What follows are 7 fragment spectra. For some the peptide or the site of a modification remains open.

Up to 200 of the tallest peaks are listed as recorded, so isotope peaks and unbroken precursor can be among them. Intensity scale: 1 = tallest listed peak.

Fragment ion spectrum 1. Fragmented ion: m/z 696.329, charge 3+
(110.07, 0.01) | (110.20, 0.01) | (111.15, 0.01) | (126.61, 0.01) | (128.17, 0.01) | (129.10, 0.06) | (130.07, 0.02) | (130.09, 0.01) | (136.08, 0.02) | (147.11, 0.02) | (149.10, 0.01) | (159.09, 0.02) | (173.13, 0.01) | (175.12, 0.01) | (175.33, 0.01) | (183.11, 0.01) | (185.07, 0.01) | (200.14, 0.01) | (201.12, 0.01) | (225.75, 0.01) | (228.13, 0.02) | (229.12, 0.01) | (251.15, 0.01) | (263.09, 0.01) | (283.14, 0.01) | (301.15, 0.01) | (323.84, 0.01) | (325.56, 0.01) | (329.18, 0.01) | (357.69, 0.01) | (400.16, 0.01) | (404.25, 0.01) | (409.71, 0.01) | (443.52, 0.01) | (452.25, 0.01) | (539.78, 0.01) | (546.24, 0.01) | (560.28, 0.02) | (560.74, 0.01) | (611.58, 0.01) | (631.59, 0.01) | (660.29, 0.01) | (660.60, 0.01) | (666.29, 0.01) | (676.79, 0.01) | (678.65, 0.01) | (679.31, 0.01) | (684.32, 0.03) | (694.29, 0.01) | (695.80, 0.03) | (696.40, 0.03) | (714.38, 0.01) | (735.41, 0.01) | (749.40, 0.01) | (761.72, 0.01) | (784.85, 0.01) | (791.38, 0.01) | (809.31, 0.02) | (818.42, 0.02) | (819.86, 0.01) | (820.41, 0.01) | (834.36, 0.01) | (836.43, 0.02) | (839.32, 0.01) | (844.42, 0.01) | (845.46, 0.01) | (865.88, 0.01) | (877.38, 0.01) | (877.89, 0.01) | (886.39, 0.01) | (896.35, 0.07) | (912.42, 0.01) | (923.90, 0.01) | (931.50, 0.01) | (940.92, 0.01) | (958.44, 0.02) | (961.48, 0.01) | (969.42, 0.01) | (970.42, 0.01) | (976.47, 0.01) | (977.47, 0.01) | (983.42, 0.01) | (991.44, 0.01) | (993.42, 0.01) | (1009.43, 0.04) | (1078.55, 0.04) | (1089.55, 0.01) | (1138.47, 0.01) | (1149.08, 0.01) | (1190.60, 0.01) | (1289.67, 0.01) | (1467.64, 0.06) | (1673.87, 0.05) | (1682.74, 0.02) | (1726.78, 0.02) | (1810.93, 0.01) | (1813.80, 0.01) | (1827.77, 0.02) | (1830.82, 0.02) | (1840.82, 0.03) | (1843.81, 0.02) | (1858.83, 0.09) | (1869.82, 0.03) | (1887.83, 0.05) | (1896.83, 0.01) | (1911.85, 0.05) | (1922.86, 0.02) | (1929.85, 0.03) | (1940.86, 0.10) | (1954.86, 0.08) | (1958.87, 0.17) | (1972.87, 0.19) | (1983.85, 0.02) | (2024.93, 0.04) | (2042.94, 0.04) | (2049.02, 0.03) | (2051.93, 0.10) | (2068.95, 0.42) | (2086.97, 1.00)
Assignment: QLHLEGASLELSDDDTESK
Certainty: fairly confident
Modifications: none
Theoretical neutral mass: 2085.9702 Da
Marked peaks: 2086.97 = p; 1940.86 = b18; 896.35 = y8; 129.10 = y1-H2O; 1009.43 = y9; 1078.55 = b10; 147.11 = y1; 809.31 = y7; 1922.86 = b18-H2O; 836.43 = b8; 818.42 = b8-H2O; 749.40 = b7; 931.50 = b9-H2O; 130.09 = y1-NH3; 1138.47 = y10; 539.78 = b10^2; 694.29 = y6; 560.74 = y10-H2O^2; 409.71 = b8-H2O^2; 110.07 = immonium H

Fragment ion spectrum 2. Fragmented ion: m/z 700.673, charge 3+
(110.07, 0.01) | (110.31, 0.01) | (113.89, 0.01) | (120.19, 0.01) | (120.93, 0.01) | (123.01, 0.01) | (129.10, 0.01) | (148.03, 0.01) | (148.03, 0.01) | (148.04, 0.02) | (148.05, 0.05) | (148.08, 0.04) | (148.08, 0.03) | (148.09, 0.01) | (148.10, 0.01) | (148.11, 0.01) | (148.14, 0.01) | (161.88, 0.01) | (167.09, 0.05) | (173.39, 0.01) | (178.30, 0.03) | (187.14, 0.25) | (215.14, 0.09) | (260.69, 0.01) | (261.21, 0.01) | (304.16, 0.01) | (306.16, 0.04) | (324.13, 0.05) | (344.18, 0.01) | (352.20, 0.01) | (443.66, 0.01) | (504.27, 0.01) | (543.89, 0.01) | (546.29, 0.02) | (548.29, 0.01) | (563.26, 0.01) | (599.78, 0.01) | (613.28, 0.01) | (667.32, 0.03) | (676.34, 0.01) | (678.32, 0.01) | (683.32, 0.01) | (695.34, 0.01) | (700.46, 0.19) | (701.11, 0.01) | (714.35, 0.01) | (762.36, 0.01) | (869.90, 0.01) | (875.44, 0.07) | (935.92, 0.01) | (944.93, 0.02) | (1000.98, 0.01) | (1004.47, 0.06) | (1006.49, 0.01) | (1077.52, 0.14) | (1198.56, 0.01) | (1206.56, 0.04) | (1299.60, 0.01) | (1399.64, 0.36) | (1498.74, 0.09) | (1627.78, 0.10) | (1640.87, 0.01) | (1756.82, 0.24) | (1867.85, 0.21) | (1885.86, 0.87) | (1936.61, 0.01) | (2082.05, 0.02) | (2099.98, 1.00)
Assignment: TLEEEAKTH[Carbamidomethyl]EAQIQEMR
Certainty: leaning
Marked peaks: 2099.98 = p; 1885.86 = y15; 187.14 = a2; 1756.82 = y14; 1867.85 = y15-H2O; 1627.78 = y13; 1498.74 = y12; 215.14 = b2; 875.44 = y7; 1004.47 = y8; 324.13 = H[Carbamidomethyl]E internal; 306.16 = y2; 1299.60 = y10; 714.35 = y11^2; 613.28 = b10^2; 563.26 = y4; 676.34 = y5; 869.90 = y14-H2O^2; 1198.56 = y9; 599.78 = y9^2; 344.18 = b3; 110.07 = immonium H

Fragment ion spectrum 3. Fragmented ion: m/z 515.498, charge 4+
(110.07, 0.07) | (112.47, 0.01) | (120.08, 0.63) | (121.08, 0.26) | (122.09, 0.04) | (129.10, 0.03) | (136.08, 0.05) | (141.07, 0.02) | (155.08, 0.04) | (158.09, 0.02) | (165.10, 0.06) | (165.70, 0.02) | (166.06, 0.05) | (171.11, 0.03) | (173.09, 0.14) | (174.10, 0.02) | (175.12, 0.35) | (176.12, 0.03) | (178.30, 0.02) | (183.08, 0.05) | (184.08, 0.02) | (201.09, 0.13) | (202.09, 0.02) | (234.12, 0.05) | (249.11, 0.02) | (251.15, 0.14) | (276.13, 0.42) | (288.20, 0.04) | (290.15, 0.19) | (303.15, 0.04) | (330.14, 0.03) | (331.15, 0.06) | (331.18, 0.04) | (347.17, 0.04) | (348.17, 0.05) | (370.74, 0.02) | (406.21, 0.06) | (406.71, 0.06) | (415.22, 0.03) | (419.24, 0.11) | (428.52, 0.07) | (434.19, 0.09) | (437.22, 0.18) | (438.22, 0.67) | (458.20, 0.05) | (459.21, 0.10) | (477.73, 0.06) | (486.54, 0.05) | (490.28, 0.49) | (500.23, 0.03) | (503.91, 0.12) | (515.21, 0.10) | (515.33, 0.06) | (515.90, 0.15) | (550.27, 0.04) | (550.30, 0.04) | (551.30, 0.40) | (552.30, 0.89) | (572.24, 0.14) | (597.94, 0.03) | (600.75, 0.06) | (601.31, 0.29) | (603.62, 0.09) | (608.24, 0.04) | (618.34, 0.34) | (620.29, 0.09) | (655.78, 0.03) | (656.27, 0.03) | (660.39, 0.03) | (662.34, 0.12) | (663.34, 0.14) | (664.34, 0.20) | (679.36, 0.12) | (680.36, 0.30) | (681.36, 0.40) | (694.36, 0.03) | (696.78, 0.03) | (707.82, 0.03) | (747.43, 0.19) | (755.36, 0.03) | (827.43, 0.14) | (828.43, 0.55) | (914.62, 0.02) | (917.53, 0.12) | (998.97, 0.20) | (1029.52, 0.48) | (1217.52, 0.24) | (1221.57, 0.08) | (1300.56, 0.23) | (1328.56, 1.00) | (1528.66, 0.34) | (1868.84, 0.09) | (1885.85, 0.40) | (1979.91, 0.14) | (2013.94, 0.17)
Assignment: IHNANPELTDGQIQAMLR, carrying a calcium ion in place of two protons (+37.947 Da) at an undetermined site
Certainty: fairly confident
Marked peaks: 1328.56 = b12; 490.28 = y4; 175.12 = y1; 618.34 = y5; 601.31 = y5-NH3; 1300.56 = a12; 572.24 = b10^2; 251.15 = b2; 419.24 = y3; 110.07 = immonium H; 600.75 = b11^2; 550.27 = b5; 288.20 = y2; 656.27 = b12-NH3^2; 655.78 = b12-H2O^2; 755.36 = y13^2; 176.12 = y1 iso1; 158.09 = y1-NH3

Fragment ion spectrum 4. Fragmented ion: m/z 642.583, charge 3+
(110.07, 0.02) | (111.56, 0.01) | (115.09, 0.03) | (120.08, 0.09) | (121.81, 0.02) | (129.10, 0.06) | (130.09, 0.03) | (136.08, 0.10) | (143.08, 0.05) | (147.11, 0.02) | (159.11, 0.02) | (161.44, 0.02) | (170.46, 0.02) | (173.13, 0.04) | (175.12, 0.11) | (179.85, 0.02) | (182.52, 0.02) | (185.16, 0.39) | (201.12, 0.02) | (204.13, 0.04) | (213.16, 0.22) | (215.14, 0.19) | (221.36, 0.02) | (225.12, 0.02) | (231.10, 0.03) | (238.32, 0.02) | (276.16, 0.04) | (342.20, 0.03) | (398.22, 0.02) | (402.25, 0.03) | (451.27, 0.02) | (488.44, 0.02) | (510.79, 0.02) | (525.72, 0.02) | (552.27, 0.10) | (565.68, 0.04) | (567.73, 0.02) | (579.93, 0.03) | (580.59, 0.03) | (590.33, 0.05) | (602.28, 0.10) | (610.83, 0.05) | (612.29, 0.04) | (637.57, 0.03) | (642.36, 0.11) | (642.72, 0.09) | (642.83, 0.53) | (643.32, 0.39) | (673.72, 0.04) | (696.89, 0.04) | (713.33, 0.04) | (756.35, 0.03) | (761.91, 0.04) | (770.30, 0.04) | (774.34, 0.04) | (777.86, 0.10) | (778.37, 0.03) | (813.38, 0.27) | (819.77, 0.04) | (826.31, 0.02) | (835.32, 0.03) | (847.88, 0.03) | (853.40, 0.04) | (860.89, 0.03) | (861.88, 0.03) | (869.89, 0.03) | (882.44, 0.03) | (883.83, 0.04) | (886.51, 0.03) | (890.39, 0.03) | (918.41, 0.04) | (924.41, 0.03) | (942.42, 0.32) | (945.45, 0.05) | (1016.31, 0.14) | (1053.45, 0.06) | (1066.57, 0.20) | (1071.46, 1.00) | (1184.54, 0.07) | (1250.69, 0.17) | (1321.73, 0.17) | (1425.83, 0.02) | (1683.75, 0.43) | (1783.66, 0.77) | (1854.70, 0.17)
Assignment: not identified

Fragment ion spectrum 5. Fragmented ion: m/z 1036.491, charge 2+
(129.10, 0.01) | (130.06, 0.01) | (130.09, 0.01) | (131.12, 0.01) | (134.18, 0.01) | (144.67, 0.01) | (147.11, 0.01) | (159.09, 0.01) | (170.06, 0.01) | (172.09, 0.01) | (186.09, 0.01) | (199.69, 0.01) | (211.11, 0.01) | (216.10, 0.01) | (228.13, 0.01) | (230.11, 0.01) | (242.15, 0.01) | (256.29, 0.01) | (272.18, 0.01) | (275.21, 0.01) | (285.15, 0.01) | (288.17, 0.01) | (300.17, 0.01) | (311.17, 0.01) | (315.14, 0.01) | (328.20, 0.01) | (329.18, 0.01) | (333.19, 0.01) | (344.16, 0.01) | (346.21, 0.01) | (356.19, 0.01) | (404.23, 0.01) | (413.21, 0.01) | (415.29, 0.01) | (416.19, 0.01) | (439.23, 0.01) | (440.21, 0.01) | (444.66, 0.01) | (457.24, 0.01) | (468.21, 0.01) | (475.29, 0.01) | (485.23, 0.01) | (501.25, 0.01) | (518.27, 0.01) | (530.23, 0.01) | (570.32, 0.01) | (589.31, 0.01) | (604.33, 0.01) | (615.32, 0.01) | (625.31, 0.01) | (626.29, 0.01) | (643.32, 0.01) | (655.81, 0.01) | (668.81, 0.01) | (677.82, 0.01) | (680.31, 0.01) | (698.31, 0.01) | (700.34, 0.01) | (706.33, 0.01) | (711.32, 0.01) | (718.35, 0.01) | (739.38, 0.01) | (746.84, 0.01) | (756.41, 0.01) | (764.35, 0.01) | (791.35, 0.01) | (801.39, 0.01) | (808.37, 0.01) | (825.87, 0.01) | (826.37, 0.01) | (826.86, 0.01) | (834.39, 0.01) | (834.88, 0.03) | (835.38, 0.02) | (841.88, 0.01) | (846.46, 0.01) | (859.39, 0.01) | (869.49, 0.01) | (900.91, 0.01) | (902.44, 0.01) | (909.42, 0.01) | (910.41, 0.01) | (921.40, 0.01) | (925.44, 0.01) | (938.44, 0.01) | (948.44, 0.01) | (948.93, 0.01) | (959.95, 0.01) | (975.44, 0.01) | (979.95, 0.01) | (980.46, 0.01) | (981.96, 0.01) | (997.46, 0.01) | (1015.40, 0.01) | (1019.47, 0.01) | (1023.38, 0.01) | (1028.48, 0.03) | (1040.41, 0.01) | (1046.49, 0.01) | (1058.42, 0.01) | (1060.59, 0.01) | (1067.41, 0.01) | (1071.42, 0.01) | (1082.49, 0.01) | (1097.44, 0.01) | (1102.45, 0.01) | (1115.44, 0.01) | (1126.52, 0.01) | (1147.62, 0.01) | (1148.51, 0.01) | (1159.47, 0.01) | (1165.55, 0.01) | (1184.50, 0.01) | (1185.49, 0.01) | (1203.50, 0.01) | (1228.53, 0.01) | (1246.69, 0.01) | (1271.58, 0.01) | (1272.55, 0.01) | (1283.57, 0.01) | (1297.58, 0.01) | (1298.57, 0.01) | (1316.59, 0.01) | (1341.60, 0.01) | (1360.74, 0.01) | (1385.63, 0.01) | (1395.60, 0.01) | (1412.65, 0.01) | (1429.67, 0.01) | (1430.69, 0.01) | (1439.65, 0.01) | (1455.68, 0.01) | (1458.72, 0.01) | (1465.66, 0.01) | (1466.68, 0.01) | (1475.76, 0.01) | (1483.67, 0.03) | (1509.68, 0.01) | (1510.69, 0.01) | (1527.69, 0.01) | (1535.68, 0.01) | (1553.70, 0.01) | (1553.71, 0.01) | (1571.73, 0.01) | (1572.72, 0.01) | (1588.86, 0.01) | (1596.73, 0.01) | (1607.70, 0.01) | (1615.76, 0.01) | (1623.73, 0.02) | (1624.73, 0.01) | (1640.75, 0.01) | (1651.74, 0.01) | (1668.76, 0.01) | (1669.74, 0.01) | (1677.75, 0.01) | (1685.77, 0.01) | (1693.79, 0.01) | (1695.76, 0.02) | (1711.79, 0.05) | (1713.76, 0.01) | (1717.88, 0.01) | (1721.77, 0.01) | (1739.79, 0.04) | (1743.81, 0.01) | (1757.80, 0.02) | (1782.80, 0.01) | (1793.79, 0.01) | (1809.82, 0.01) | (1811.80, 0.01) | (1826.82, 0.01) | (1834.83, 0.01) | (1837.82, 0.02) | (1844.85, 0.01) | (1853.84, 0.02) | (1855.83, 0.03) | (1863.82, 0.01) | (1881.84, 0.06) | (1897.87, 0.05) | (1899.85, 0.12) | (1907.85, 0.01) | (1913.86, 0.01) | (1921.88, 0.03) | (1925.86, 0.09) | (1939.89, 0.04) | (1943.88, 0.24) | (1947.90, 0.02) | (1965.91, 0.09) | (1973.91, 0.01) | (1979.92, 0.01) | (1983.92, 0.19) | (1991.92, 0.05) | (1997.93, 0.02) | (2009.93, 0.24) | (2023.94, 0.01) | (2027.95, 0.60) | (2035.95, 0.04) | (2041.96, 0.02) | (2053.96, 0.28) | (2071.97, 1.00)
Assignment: INTQWLLTSGTTEANAWK and a calcium ion in place of two protons (+37.947 Da), position not fixed by the fragments
Certainty: tentative
Marked peaks: 2071.97 = p; 1925.86 = b17; 1897.87 = a17; 1711.79 = a16; 1739.79 = b16; 1483.67 = b13; 1844.85 = y16; 1907.85 = b17-H2O; 589.31 = y5; 1316.59 = y12; 333.19 = y2; 228.13 = b2; 1615.76 = y14; 1203.50 = y11; 1721.77 = b16-H2O; 643.32 = b5; 1826.82 = y16-H2O; 1455.68 = a13; 1640.75 = a15; 979.95 = y17^2; 457.24 = b4; 518.27 = y4; 1429.67 = y13; 159.09 = immonium W; 404.23 = y3; 1102.45 = y10; 808.37 = y14^2; 980.46 = y17^2 iso1; 756.41 = b6; 329.18 = b3; 706.33 = y13-H2O^2; 439.23 = b4-H2O; 1743.81 = y15; 147.11 = y1; 615.32 = a5; 626.29 = b5-NH3; 311.17 = b3-H2O; 1015.40 = y9; 501.25 = y4-NH3; 869.49 = b7; 739.38 = b6-NH3; 130.09 = y1-NH3; 1185.49 = y11-H2O; 1465.66 = b13-H2O; 440.21 = b4-NH3; 1298.57 = y12-H2O; 129.10 = y1-H2O; 1430.69 = y13 iso1; 1412.65 = y13-NH3; 1651.74 = b15-NH3; 625.31 = b5-H2O; 1668.76 = b15; 211.11 = b2-NH3

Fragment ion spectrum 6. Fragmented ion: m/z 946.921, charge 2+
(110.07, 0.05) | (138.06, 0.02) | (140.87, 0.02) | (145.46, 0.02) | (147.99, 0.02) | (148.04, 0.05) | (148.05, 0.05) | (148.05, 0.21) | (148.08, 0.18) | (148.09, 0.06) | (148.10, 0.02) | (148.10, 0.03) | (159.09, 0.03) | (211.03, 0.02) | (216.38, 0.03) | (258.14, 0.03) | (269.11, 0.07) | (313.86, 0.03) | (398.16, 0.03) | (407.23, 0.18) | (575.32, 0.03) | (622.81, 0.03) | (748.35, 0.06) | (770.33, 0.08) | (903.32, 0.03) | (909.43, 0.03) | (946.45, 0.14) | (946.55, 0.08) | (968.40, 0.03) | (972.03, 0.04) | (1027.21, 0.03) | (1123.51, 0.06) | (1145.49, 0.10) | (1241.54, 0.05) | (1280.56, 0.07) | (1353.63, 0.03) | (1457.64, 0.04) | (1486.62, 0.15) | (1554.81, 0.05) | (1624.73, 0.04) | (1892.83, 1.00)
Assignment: HMFHVAWVDPEDPYK with a sodium ion in place of a proton (+21.982 Da) (unlocalised)
Certainty: tentative
Marked peaks: 1892.83 = p; 407.23 = y3; 1486.62 = b12; 1145.49 = b9; 269.11 = b2; 748.35 = y6; 1241.54 = y10; 110.07 = immonium H; 1624.73 = y13; 398.16 = b3-H2O; 159.09 = immonium W

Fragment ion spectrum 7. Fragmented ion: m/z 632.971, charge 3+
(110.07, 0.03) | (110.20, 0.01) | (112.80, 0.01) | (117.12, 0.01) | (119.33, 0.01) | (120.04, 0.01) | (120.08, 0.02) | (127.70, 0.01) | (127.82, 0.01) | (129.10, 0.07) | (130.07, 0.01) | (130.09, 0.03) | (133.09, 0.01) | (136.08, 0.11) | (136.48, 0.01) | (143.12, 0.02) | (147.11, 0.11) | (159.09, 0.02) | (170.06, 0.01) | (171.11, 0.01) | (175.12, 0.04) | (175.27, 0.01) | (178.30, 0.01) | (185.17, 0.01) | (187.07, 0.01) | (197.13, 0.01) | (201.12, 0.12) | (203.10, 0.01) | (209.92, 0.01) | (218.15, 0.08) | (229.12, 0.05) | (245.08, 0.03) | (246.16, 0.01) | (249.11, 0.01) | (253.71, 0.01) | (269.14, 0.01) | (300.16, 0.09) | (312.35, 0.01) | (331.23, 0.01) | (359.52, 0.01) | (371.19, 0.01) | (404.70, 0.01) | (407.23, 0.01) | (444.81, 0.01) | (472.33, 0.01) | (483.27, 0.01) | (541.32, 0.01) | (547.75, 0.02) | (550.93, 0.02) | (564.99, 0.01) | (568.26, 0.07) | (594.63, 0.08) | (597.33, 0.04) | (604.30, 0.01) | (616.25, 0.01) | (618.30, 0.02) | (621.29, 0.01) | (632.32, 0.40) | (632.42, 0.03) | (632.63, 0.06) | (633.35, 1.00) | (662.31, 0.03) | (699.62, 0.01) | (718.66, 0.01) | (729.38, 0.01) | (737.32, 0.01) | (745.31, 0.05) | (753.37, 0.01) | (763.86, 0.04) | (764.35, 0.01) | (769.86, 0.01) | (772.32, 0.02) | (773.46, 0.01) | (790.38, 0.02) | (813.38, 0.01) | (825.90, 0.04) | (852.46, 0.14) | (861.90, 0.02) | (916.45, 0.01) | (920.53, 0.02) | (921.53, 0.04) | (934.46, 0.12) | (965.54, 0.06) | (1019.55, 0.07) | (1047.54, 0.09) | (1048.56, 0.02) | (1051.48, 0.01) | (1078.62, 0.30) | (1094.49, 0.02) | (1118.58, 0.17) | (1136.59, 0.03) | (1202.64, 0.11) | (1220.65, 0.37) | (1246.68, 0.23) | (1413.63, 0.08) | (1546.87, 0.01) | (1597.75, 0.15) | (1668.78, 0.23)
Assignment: unknown

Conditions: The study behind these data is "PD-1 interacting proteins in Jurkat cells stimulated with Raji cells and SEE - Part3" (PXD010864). The material is from Homo sapiens. Proteins were subjected to digestion with trypsin. MS used: Orbitrap Fusion Lumos. Peaks come from MaxQuant's processed lists, in which most multiply charged fragments are given as 1+.